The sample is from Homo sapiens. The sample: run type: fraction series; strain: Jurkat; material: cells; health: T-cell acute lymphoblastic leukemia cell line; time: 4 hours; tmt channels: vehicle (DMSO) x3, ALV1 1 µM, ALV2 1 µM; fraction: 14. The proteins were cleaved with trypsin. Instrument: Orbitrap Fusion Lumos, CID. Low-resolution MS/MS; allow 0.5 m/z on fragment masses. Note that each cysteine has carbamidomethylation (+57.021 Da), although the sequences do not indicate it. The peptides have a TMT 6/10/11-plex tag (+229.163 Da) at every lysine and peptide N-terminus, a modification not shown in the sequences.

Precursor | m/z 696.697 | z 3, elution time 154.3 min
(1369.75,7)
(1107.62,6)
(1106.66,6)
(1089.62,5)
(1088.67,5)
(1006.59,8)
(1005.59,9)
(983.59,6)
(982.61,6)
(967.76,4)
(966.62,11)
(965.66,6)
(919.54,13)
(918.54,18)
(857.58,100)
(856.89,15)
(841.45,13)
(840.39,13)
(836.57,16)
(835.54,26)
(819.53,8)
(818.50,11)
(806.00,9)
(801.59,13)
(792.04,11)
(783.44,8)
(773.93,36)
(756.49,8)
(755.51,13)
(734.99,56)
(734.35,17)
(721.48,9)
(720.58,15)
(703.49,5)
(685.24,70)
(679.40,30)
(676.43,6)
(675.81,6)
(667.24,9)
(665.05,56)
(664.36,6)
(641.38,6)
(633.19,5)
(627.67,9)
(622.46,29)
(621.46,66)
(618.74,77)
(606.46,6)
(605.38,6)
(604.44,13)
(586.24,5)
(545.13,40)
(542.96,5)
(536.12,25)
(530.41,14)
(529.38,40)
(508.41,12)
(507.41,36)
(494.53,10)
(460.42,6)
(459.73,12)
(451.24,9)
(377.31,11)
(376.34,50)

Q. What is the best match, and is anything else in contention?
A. DALPEYSTFDVNMK (high, 99%)

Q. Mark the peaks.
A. 618.74 [b9-H2O^2]; 685.24 [b10^2]; 621.46 [y3]; 376.34 [y1]; 529.38 [b3]; 545.13 [b8-H2O^2]; 507.41 [y2]; 622.46 [y3 13C]; 835.54 [y5]; 918.54 [b6]; 734.35 [b11^2]; 836.57 [y5 13C]; 720.58 [y4]; 856.89 [b13^2]; 530.41 [b3 13C]; 919.54 [b6 13C]; 755.51 [b5]; 604.44 [y3-NH3]; 508.41 [y2 13C]; 377.31 [y1 13C]; 818.50 [y5-NH3]; 494.53 [b7-H2O^2]; 667.24 [y9^2]; 1005.59 [b7]; 721.48 [y4 13C]; 627.67 [b9^2]; 756.49 [b5 13C]; 675.81 [b10-H2O^2]; 982.61 [y6]; 605.38 [y3-NH3 13C]; 965.66 [y6-NH3]; 1106.66 [b8]; 1088.67 [b8-H2O]; 703.49 [y4-NH3]

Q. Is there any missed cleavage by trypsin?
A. It has none.

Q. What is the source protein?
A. Large ribosomal subunit protein bL19m (MRPL19, P49406), residues 192 to 205.

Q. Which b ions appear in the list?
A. b3, b5, b6, b7, b8, b9, b10, b11 and b13.